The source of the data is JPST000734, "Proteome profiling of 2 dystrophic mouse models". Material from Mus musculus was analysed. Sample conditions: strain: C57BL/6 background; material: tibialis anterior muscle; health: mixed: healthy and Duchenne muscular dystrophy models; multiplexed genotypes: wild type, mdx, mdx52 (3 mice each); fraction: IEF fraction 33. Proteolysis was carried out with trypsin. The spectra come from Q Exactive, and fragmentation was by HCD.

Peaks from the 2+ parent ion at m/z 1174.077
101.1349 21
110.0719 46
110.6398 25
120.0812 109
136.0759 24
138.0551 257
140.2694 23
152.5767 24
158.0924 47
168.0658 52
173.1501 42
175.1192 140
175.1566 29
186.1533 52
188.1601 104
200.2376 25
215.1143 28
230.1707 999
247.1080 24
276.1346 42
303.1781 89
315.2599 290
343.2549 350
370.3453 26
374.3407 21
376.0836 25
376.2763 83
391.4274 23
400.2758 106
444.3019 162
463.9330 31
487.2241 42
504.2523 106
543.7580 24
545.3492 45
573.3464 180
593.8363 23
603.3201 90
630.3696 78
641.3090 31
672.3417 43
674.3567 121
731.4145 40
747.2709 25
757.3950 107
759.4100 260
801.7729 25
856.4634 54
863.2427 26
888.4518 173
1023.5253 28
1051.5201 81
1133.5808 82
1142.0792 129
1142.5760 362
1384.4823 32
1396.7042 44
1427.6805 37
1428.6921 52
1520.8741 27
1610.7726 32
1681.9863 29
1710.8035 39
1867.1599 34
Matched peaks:
F immonium	120.0812
Y immonium	136.0759
y(1)-NH3	158.0924
y(1)	175.1192
y(2)-NH3	215.1143
intact tag	230.1707
int. FQ	276.1346
y(3)	303.1781
a(1)	315.2599
b(1)	343.2549
b(2)	444.3019
y(5)-NH3	487.2241
y(5)	504.2523
a(3)	545.3492
b(3)	573.3464
y(6)	603.3201
b(4)	630.3696
y(7)	674.3567
a(5)	731.4145
y(8)-CH4SO	757.3950
b(5)	759.4100
y(9)-CH4SO	856.4634
b(6)	888.4518
a(7)	1023.5253
b(7)	1051.5201
precursor-CH4SO++	1142.0792
b(10)	1427.6805
b(10) isotope	1428.6921
y(16)-CH4SO	1710.8035
What it could be:
1. (+229.16)-LTEGEEYTFQVM(+15.99)AVNSAGR (confident)
Modifications: a TMT 6/10/11-plex tag on the N-terminus and oxidation on M12
Theoretical neutral mass: 2346.1365 Da
Matched intensity: 68%
Bond coverage: 13 of 18
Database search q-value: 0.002
Taxon: Mus musculus
Specificity: one end was not made by the enzyme